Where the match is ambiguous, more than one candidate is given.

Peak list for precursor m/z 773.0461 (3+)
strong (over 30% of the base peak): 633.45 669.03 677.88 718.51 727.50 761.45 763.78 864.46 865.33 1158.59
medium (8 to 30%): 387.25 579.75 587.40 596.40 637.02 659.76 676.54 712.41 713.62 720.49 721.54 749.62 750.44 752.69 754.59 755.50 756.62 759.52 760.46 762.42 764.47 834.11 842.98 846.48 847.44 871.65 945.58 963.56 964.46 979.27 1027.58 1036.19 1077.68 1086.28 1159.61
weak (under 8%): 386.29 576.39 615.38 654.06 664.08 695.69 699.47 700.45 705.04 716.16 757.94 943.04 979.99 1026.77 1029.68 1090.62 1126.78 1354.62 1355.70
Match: VM(+15.99)IGDTEKEATYVSGSGTNTLK
Conf.: 99%
Also possible: none
Mods: oxidation on M2
Calculated monoisotopic mass: 2316.1155 Da
Stretches of unproven order: V1-M2, I3-A10, S14-G15, T18-N19
Interpreted peaks:
m/z 576.39: y5
m/z 633.45: y6
m/z 720.49: y7
m/z 864.46: y9
m/z 963.56: y10
m/z 1126.78: y11
m/z 1036.19: y20 2+
m/z 1090.62: b10
m/z 596.40: b11 2+
m/z 1354.62: b12
m/z 677.88: b12 2+
m/z 727.50: b13 2+
m/z 871.65: b17 2+
m/z 979.27: b19 2+
m/z 1029.68: b20 2+
m/z 1086.28: b21 2+
m/z 759.52: y8-H2O
m/z 846.48: y9-H2O
m/z 945.58: y10-H2O
m/z 587.40: b11-H2O 2+
m/z 669.03: b12-H2O 2+
m/z 718.51: b13-H2O 2+
m/z 834.11: b16-H2O 2+ or y16-H2O 2+
m/z 842.98: b16 2+ or y16 2+
m/z 721.54: y7 13C
m/z 865.33: y9 13C
m/z 964.46: y10 13C

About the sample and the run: Species in the dataset: Bathymodiolus thermophilus and Bathymodiolus azoricus. Sample details: material: gill tissue. Protease for the digest: trypsin. Fragment masses are of low resolution, good to about 0.5 m/z.